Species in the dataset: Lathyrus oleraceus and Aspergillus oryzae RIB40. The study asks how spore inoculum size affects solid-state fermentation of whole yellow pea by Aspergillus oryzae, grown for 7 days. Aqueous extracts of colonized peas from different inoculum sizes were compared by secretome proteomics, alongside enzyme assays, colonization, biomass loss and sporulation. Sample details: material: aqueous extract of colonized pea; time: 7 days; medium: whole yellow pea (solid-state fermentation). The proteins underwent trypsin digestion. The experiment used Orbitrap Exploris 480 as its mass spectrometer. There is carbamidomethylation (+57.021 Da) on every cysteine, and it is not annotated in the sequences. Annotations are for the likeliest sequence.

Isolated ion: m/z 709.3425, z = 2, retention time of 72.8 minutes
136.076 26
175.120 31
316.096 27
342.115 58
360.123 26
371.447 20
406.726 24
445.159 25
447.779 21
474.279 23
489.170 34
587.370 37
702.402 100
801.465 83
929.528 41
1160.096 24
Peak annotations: 175.120 is y1; 474.279 is y3; 587.370 is y4; 702.402 is y5; 801.465 is y6; 929.528 is y7; 360.123 is b3; 489.170 is b4; 342.115 is b3-H2O
Rank 1: (pyro)-QTM(ox)EQVDLWLR (99%)
Theoretical neutral mass: 1416.6708 Da
Intensity explained: 72%
Backbone bonds with an ion: 7 of 10
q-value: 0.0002
Organism: Aspergillus oryzae
Residues the ladder does not order: Q1-M3, W9-L10